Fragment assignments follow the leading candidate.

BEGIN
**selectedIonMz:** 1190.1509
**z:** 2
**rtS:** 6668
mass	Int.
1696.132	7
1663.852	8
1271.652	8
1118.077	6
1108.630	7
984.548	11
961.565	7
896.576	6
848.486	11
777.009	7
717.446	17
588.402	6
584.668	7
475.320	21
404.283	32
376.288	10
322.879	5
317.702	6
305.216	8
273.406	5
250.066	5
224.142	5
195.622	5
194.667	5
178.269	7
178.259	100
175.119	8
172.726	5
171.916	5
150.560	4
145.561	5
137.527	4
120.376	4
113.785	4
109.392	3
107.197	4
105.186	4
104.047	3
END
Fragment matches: 175.119 is y_1; 305.216 is cleaved tag; 376.288 is a_1; 404.283 is b_1; 475.320 is b_2; 588.402 is b_3; 717.446 is b_4; 848.486 is b_5; 961.565 is b_6; 984.548 is y_9; 1108.630 is b_7; 1271.652 is y_12
Putative peptide: [TMTpro]-VALEMLFTGEPISAQEALR 0.99
PTMs: a TMTpro tag on the N-terminus
Error: +1.4 ppm
Explained intensity: 39%
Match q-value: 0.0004
Source protein: Enoyl-CoA hydratase domain-containing protein 3, mitochondrial (Echdc3, Q9D7J9)
Measured neutral mass: 2378.287 Da
Order not shown by the fragments: T8-E10, P11-L18

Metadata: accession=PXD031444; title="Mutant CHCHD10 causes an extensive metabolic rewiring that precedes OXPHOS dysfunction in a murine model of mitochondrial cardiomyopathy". This sample is of Mus musculus origin. Sample details: material: heart. Digestion was done with trypsin. The instrument was Orbitrap Fusion Lumos, and the fragmentation method was HCD.